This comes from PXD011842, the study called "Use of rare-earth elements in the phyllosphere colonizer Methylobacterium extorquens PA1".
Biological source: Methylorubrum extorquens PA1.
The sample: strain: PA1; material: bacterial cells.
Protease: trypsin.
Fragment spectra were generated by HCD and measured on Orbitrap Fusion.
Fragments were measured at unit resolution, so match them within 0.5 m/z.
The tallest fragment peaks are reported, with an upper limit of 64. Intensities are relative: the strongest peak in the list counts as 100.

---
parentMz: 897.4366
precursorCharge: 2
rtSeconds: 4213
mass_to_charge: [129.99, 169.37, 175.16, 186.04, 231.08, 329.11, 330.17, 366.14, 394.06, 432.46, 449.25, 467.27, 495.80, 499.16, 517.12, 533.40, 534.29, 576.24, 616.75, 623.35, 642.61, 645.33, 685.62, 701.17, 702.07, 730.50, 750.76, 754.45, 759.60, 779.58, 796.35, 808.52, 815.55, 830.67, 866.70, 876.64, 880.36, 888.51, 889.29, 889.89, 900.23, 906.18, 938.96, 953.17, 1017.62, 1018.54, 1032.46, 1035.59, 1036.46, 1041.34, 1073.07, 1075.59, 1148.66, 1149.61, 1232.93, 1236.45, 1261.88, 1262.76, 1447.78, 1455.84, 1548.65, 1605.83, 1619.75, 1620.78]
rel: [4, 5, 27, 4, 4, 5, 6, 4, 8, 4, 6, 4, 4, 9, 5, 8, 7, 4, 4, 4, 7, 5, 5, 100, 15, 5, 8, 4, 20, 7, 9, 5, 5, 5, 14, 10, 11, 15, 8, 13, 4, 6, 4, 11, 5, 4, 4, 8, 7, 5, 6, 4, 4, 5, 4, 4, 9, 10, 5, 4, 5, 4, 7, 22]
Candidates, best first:
1. MFDVQREELIWGDR (confidence 0.99)
Chemical formula: C79H120N22O24S | Precursor error: +1.1 ppm | Backbone bonds with an ion: 6 of 13 | Protein match: Polyribonucleotide nucleotidyltransferase (pnp, A9W8P8) | Measured neutral mass: 1792.859 Da | Order taken from the database: M1-D3, V4-E8, G12-D13
Annotated peaks:
y1 175.16
y3-H2O 329.11
y3-NH3 330.17
a3 366.14
b3 394.06
y4 533.40
y11(2+) 701.17
y6 759.60
b8 1035.59
b8 13C 1036.46
b9 1148.66
b10 1261.88
b11 1447.78
b13 1619.75